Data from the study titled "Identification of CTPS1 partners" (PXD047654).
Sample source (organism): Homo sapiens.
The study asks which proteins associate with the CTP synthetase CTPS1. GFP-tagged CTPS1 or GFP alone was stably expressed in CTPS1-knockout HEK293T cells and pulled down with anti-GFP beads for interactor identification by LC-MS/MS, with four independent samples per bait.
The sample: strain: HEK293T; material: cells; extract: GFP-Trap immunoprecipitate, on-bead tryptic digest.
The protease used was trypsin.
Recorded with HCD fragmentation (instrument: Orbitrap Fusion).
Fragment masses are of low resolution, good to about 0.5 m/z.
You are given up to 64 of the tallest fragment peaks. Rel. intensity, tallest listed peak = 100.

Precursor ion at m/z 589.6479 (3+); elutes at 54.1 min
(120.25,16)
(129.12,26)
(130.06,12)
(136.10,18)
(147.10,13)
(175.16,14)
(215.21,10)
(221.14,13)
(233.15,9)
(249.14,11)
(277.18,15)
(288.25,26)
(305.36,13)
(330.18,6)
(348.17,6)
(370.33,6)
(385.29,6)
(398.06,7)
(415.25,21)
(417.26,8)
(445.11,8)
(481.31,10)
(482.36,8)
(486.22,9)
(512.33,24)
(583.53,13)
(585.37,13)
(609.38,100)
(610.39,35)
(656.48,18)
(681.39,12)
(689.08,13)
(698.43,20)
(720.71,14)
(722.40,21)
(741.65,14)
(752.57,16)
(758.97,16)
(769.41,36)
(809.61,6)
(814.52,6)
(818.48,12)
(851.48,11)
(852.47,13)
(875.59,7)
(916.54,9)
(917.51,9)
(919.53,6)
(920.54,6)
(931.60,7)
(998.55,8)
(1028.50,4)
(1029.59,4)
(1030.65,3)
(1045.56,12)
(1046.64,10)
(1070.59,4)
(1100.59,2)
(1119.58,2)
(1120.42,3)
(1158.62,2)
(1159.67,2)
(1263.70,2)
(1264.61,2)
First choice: NGKDLGLAFEIPPHMK (99%)
PTMs: none; Molecular formula: C80H127N21O22S; Monoisotopic mass: 1765.9185 Da; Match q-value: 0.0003; Observed mass: 1765.922 Da
Peak labels: 120.25: immonium F | 129.12: y1-H2O | 147.10: y1 | 305.36: y5++ | 385.29: b8++ | 415.25: y3 or b4 | 512.33: y4 | 585.37: b6 | 609.38: y5 | 610.39: y5 isotope | 681.39: b7-NH3 | 698.43: b7 | 722.40: y6 | 769.41: b8 | 851.48: y7 | 916.54: b9 | 998.55: y8 | 1028.50: b10-NH3 | 1045.56: b10 | 1046.64: b10 isotope | 1158.62: b11 | 1159.67: b11 isotope